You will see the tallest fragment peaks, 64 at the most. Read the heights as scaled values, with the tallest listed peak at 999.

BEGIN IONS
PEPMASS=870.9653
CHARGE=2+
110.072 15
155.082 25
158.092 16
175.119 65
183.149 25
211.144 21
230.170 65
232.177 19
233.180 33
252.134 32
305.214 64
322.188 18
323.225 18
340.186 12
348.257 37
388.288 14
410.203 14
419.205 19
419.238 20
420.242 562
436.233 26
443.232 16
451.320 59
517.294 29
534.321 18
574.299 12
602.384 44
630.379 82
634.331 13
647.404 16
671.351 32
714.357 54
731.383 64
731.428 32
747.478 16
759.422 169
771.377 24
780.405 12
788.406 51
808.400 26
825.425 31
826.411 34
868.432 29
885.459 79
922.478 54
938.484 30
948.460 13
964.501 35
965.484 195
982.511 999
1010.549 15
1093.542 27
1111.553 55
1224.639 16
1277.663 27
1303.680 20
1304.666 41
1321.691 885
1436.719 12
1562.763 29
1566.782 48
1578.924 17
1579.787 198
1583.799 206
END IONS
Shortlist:
  (+304.21)-DPIEPPGPPTNFR (prob. 99%)
Modifications: a TMTpro tag on the N-terminus
Calculated monoisotopic mass: 1739.9167 Da
Error: -0.4 ppm
Intensity explained: 78%
Protein's organism: Homo sapiens
Measured neutral mass: 1739.916 Da
Order not shown by the fragments: P9-T10
Identified fragments:
ion	m/z
internal PG	155.082
y_1-NH3	158.092
y_1	175.119
internal PI-CO	183.149
internal PI	211.144
internal PPG	252.134
intact tag	305.214
y_2	322.188
internal PIE	340.186
internal PPTN	410.203
y_3-NH3	419.205
b_1	420.242
y_3	436.233
y_8^2	443.232
b_2	517.294
a_3	602.384
b_3	630.379
y_5	634.331
y_6-NH3	714.357
y_6	731.383
a_4	731.428
b_4	759.422
y_7-NH3	771.377
y_7	788.406
y_8-NH3	868.432
y_8	885.459
y_9-H2O	964.501
y_9-NH3	965.484
y_9	982.511
b_7	1010.549
y_10-H2O	1093.542
y_10	1111.553
y_11	1224.639
y_12-H2O	1303.680
y_12-NH3	1304.666
y_12	1321.691

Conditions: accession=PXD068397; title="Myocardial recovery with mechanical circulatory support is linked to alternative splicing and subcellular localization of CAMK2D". Species sampled: Homo sapiens. Enzyme used for proteolysis: trypsin. The experiment used Q Exactive HF-X as its mass spectrometer. The software merged each recognised isotope cluster into one peak at charge 1.